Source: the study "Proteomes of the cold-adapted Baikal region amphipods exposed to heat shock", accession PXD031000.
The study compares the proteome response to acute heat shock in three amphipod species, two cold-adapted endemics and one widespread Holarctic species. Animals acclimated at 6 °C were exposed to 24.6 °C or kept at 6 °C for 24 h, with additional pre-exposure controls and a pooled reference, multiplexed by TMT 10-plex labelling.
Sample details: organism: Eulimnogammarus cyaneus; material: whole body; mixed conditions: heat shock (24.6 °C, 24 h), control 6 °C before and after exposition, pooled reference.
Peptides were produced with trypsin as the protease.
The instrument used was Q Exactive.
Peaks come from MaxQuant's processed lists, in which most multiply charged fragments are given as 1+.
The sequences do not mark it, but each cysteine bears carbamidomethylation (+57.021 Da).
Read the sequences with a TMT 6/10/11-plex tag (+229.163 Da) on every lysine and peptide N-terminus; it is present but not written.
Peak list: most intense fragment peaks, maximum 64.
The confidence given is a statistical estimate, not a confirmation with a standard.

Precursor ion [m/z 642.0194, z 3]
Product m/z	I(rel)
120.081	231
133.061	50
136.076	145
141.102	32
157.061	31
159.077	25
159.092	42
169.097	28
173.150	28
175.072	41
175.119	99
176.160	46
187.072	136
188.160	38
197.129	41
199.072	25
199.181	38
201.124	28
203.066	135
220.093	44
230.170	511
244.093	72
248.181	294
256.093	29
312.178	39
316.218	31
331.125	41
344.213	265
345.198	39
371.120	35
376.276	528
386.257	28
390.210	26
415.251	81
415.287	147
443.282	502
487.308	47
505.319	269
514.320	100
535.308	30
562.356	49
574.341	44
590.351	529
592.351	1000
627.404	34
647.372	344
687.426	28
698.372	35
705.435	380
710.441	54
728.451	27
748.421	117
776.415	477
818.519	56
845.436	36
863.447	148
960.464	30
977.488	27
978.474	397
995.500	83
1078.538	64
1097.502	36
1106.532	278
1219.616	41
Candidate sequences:
  NVFGESDQLISEK 99%
Matched intensity: 81%
Bonds covered: 12 of 12
Observed mass: 1923.036 Da
Fragment annotation:
- 592.351: y3
- 590.351: b3
- 376.276: y1
- 230.170: intact tag
- 443.282: b2
- 776.415: b5
- 978.474: b7
- 705.435: y4
- 647.372: b4
- 1106.532: b8
- 505.319: y2
- 344.213: b1
- 120.081: immonium F
- 863.447: b6
- 415.287: a2
- 187.072: int. GE
- 203.066: int. SD
- 748.421: a5
- 244.093: int. DQ
- 1078.538: a8
- 818.519: y5
- 562.356: a3
- 487.308: y2-H2O
- 574.341: y3-H2O
- 331.125: int. SDQ
- 1219.616: b9
- 175.072: int. SD-CO
- 845.436: b6-H2O
- 316.218: a1
- 960.464: b7-H2O
- 687.426: y4-H2O
- 201.124: int. IS
- 159.077: int. GE-CO